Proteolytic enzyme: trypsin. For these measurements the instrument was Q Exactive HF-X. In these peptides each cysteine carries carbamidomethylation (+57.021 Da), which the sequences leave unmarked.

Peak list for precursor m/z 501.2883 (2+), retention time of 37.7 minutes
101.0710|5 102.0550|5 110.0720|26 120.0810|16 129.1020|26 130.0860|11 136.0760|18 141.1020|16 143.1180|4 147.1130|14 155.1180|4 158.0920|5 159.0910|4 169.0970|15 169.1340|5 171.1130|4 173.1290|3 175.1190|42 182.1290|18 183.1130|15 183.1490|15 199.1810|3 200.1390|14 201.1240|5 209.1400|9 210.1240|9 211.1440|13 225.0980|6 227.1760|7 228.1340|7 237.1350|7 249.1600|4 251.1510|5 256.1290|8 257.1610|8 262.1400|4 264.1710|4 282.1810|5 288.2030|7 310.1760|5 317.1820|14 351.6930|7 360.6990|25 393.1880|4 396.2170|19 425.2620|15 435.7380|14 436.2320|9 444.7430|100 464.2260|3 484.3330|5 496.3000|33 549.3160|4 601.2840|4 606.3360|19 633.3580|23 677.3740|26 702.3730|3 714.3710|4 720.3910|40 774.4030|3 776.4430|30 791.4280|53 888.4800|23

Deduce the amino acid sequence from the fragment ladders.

A precursor at m/z 501.2883 with charge 2+ means a neutral mass of 1000.562 Da.

Starting from water plus a proton (19.018), the y series reads from the C-terminus:
y1 175.1190: +156.1012 = R
y2 288.2030: +113.0840 = L/I
y3 425.2620: +137.0590 = H
y4 496.3000: +71.0380 = A
y5 633.3580: +137.0580 = H
y6 720.3910: +87.0330 = S
y7 791.4280: +71.0370 = A
y8 888.4800: +97.0520 = P
The last y ion falls 113.09 short of MH+, which corresponds to L/I

For the b series, read from the N-terminus and start from a proton (1.007):
b2 211.1440: +210.1367 = a gap that could be L/I + P
b3 282.1810: +71.0370 = A
b? 714.3710: +432.1900 = a gap, not read here
What is left from the last b ion to MH+ less water: 269.19 = a gap that could be L/I + R

Match: LPASHAHLR, calculated mass 1000.557 Da. The masses do not tell L from I, so that choice is not read from the ladders.

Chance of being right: 0.99
Fragment ions: 175.1190 -> y1+, 288.2030 -> y2+, 425.2620 -> y3+, 496.3000 -> y4+, 633.3580 -> y5+, 317.1820 -> y5++, 720.3910 -> y6+, 360.6990 -> y6++, 791.4280 -> y7+, 396.2170 -> y7++, 888.4800 -> y8+, 444.7430 -> y8++, 211.1440 -> b2+, 282.1810 -> b3+, 714.3710 -> b7+, 158.0920 -> y1-NH3+, 702.3730 -> y6-H2O+, 351.6930 -> y6-H2O++, 774.4030 -> y7-NH3+, 435.7380 -> y8-H2O++, 436.2320 -> y8-NH3++, 264.1710 -> b3-H2O+, 183.1490 -> a2+, 141.1020 -> PA-CO internal, 169.0970 -> PA internal, 225.0980 -> SH internal, 251.1510 -> HL internal, 256.1290 -> PAS internal, 393.1880 -> PASH internal, 464.2260 -> PASHA internal, 601.2840 -> PASHAH internal, 110.0720 -> imm(H)